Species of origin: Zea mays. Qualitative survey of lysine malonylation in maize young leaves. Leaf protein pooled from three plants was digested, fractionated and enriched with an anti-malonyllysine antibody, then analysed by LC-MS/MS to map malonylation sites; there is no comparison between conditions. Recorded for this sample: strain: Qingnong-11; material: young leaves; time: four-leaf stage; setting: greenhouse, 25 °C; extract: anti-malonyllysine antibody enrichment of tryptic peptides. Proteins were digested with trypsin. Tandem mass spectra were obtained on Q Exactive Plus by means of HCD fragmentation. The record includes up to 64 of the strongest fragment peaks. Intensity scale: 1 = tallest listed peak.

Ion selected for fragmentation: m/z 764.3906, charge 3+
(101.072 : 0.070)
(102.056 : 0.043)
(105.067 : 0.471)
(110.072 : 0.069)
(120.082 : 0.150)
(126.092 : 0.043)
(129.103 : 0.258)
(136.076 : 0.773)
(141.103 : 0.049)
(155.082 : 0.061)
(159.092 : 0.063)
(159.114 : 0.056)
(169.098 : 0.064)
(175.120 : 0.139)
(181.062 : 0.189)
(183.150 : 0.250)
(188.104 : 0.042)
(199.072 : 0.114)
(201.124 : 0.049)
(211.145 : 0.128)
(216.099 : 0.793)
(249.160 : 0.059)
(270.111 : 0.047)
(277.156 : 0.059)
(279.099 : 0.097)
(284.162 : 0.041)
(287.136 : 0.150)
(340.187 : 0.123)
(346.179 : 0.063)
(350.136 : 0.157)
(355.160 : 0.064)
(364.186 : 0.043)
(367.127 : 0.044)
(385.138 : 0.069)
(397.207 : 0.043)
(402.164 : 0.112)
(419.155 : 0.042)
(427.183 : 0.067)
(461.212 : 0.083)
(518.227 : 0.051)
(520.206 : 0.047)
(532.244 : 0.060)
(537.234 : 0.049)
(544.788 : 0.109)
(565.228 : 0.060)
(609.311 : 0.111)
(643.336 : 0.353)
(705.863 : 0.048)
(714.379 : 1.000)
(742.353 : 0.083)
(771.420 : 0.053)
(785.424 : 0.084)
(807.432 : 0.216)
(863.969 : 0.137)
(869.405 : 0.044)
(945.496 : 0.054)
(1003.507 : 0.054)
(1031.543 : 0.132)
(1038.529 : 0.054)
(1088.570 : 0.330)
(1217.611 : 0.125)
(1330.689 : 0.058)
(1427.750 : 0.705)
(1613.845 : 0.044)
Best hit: SQADYISVPIEGPYKPAHYR
Chance of being right: 99%
PTMs: none
Molecular formula: C105H155N27O31
Theoretical neutral mass: 2290.1382 Da
Precursor mass error: +5.1 ppm
Bonds covered: 13 of 19
Measured neutral mass: 2290.150 Da
Explained peaks:
101.072 imm. Q
102.056 imm. E
110.072 imm. H
136.076 imm. Y
141.103 int. PA-CO
155.082 int. GP
169.098 int. PA
175.120 y1
183.150 int. PI-CO
188.104 a2
199.072 b2-NH3
201.124 int. IS
211.145 int. PI
216.099 b2
249.160 int. YI-CO
270.111 b3-NH3
277.156 int. YI
279.099 int. DY
284.162 int. SVP
287.136 b3
340.187 int. PIE
346.179 int. YIS-H2O
350.136 int. ADY
364.186 int. YIS
385.138 b4-NH3
397.207 int. PIEG
402.164 b4
537.234 a5
544.788 y9++
565.228 b5
609.311 y10++
643.336 y5
705.863 y12-NH3++
714.379 y12++
771.420 y6
807.432 y14++
863.969 y15++
945.496 y16++
1031.543 y8
1038.529 y18++
1088.570 y9
1217.611 y10
1330.689 y11
1427.750 y12
1613.845 y14